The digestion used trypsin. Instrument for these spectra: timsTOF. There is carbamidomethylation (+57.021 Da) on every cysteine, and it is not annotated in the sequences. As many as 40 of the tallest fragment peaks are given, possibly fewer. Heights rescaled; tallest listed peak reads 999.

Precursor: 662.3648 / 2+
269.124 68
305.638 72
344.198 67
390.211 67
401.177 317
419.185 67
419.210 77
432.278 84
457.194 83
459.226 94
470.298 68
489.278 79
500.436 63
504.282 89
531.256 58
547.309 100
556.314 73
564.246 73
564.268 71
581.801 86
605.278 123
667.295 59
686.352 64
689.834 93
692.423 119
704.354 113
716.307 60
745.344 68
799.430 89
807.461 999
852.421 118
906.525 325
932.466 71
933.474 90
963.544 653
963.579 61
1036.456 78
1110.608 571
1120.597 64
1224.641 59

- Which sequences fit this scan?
  1. VNFGVDFLTAIK: 99%

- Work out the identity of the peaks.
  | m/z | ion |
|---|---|
| 807.461 | y7+ |
| 963.544 | y9+ |
| 1110.608 | y10+ |
| 906.525 | y8+ |
| 401.177 | b4-NH3+ |
| 692.423 | y6+ |
| 547.309 | y10-NH3++ |
| 432.278 | y4+ |
| 419.185 | int FGVD |
| 1224.641 | y11+ |

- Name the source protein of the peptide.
  Tubulin-specific chaperone E (TBCE, Q32KS0), residues 75 to 86.

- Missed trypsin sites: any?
  The peptide contains none.